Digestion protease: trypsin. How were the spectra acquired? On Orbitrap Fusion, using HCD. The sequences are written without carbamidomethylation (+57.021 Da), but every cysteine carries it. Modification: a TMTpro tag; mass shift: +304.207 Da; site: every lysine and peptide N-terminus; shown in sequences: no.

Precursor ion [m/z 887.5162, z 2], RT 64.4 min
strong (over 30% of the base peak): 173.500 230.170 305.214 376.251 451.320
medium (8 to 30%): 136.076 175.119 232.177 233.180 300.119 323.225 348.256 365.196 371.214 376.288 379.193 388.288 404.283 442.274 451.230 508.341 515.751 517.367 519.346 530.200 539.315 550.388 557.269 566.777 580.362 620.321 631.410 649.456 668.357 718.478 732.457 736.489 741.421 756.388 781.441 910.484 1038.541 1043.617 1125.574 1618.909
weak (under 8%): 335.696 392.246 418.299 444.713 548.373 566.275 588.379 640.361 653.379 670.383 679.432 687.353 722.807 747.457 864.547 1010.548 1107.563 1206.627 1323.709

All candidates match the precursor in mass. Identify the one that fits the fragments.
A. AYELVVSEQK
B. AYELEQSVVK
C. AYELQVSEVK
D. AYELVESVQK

B - AYELEQSVVK. A count of matched b and y ions gives 6 for A, 13 for B, 8 for C and 6 for D.

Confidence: 99%
Explained peaks: [(136.076, "immonium Y"), (305.214, "cleaved tag"), (348.256, "a1"), (376.251, "b1"), (451.320, "y1"), (539.315, "b2"), (550.388, "y2"), (640.361, "a3"), (649.456, "y3"), (668.357, "b3"), (718.478, "y4-18"), (736.489, "y4"), (781.441, "b4"), (864.547, "y5"), (910.484, "b5"), (1010.548, "a6"), (1038.541, "b6"), (1107.563, "b7-18"), (1125.574, "b7"), (1206.627, "b8-18"), (1323.709, "b9")]